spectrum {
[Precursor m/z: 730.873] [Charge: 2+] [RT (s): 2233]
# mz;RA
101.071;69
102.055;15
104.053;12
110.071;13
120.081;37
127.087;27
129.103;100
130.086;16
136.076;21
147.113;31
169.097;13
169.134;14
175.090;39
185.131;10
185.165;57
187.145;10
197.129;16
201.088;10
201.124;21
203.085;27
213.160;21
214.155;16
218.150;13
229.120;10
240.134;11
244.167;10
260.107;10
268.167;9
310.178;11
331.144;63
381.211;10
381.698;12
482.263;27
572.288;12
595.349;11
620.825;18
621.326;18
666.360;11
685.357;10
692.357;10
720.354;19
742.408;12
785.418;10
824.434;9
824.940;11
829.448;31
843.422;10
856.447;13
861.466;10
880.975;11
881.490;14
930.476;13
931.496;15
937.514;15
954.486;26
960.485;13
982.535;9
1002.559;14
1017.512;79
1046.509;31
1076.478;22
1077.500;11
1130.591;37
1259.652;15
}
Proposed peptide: AMQIGMSFITAYK (very high)
Elemental formula: C66H105N15O18S2 | Explained intensity: 51% | Backbone bonds with an ion: 11 of 12 | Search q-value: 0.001 | Organism: Methanococcus maripaludis | Order not shown by the fragments: A1-M2
Peak identities: {"immonium Q": 101.071, "immonium M": 104.053, "immonium F": 120.081, "y1-18": 129.103, "y1-17": 130.086, "immonium Y": 136.076, "y1": 147.113, "a2": 175.090, "b2": 203.085, "y2": 310.178, "b3": 331.144, "y3": 381.211, "y4": 482.263, "y5": 595.349, "y11-18^2": 620.825, "y11-17^2": 621.326, "y6": 742.408, "y7": 829.448, "y8": 960.485, "y9": 1017.512, "y10": 1130.591}

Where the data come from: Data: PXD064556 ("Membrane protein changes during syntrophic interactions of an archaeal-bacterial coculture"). The study covers Nitratidesulfovibrio vulgaris str. Hildenborough and Methanococcus maripaludis S2. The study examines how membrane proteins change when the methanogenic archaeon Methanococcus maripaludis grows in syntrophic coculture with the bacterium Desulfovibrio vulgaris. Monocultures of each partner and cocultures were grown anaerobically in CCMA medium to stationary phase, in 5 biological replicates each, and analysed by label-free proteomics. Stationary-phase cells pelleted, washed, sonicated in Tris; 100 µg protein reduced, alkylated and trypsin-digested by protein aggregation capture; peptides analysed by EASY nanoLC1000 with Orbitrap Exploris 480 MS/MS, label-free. Sample conditions: treatment: monoculture; material: whole cells; medium: CCMA medium, anaerobic, 37 °C; time: stationary phase. The proteins had been digested by trypsin. Instrument and fragmentation method: Orbitrap Exploris 480, HCD.